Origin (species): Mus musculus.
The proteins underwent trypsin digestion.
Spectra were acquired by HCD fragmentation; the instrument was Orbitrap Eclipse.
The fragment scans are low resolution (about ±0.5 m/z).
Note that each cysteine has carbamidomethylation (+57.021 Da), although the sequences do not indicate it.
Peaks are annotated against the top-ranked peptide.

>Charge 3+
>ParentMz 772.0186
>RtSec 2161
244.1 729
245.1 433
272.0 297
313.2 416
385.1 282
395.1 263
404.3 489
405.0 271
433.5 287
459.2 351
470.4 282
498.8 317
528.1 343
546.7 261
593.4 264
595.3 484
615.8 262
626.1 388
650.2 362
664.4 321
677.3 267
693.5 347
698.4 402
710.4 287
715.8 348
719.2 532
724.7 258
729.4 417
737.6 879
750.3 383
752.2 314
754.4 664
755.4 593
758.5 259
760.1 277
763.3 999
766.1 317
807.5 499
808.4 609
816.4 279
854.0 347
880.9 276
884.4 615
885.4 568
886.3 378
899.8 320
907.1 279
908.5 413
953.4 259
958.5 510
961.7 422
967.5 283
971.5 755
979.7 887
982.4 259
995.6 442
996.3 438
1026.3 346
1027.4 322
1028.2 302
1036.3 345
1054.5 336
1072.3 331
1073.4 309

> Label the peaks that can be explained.
y2 or a2 244.1
b5 593.4
y5 595.3
b6 650.2
y6 710.4
y13²⁺ 715.8
b14²⁺ 754.4
precursor-H2O³⁺ 766.1
y7 807.5
b8 884.4
y8 908.5
b9-H2O 953.4
b9 971.5
b18²⁺ 979.7
y9 995.6
b19²⁺ 1036.3

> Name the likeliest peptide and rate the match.
RDSAYGSFSTCSSTPDHTLPK
Probability correct: 99%

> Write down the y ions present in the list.
y5, y6, y7, y8, y9 and y13.